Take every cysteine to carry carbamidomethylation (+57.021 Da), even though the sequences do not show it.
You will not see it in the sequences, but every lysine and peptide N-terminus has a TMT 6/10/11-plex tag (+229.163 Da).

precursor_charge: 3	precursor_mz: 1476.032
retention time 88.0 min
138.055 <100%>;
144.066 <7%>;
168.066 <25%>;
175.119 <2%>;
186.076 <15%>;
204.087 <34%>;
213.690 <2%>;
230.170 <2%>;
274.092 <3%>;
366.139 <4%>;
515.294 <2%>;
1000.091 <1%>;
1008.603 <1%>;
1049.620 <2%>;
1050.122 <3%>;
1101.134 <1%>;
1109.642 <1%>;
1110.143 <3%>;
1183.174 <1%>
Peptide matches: none found
Observed mass: 4425.074 Da

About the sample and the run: Source species: Mus musculus. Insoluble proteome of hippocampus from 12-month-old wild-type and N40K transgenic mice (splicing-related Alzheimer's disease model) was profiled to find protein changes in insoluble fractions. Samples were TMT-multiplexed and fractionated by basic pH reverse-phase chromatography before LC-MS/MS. Proteins were cut into peptides with trypsin. The spectra come from Q Exactive HF, and fragmentation was by HCD.